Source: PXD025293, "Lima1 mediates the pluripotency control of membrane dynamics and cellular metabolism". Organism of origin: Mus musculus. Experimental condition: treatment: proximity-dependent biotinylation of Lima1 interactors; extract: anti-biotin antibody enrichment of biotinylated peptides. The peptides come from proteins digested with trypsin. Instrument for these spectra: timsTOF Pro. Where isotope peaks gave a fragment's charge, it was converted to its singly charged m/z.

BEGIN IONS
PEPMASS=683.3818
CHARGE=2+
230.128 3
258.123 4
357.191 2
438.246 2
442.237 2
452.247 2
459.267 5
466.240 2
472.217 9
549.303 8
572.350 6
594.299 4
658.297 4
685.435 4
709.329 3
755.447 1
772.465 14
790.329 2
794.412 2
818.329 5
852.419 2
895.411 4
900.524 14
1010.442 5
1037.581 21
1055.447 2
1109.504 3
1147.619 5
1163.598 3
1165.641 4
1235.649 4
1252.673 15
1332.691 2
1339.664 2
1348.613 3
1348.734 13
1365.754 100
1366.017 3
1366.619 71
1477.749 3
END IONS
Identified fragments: 438.25 (a4), 442.24 (y4-NH3), 459.27 (y4), 466.24 (b4), 572.35 (y5), 594.30 (b5), 685.44 (y6), 772.47 (y7), 794.41 (b7), 900.52 (y8), 1037.58 (y9), 1165.64 (y10), 1235.65 (y11-NH3), 1252.67 (y11), 1365.75 (parent)
Candidates:
* ISQHQSLLGNIR, probability 0.99
Molecular formula: C58H100N20O18
Monoisotopic mass: 1364.7524 Da
Precursor error: -2.5 ppm
Intensity explained: 55%
Bond coverage: 8 of 11
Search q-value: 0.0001
Protein match: ATP synthase F(1) complex subunit alpha, mitochondrial (Atp5f1a, Q03265)
Residues: 516-527
Precursor neutral mass: 1364.749 Da
Order not fixed by the main ion series: G9-R12